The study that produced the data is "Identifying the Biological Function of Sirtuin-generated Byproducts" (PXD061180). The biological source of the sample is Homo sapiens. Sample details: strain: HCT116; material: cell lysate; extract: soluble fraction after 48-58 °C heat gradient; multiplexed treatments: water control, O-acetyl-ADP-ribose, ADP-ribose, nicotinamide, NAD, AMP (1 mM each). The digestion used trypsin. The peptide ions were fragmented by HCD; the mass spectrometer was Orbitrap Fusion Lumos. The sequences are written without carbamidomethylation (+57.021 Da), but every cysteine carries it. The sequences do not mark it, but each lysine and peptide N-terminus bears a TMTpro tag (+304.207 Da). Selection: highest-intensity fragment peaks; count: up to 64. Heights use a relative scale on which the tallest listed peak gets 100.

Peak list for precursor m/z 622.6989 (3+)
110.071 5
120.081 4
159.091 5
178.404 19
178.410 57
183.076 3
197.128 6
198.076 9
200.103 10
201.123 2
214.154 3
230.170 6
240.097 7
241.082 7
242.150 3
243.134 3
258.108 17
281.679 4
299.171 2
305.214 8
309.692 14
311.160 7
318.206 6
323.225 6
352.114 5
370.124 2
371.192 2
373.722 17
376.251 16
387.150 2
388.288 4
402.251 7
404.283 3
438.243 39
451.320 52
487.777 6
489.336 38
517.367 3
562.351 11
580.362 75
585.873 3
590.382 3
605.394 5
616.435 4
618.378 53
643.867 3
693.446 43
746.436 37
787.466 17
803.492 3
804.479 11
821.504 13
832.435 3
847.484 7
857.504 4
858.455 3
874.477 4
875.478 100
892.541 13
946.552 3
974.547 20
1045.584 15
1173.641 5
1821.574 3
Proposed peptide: ALEQEVAQLEK - firm, 99%
Modified residues: only the fixed ones | Calculated mass: 1865.0755 Da | Share of listed intensity explained: 68% | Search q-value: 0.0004 | From protein: Protein Daple (CCDC88C, Q9P219) | Protein's organism: Homo sapiens | Measured neutral mass: 1865.075 Da
Matched peaks: 200.103 = int(AQ) | 214.154 = int(QL-CO) | 240.097 = int(EQ-H2O) | 242.150 = int(QL) | 243.134 = int(LE) | 258.108 = int(EQ) | 281.679 = y2-H2O++ | 299.171 = int(VAQ) | 305.214 = tag ion | 371.192 = int(LEQ) | 376.251 = b1 | 387.150 = int(EQE) | 402.251 = y4-H2O++ | 451.320 = y1 | 489.336 = b2 | 562.351 = y2-H2O | 580.362 = y2 | 590.382 = a3 | 618.378 = b3 | 693.446 = y3 | 746.436 = b4 | 803.492 = y4-H2O | 804.479 = y4-NH3 | 821.504 = y4 | 847.484 = a5 | 858.455 = b5-NH3 | 875.478 = b5 | 892.541 = y5 | 946.552 = a6 | 974.547 = b6 | 1045.584 = b7 | 1173.641 = b8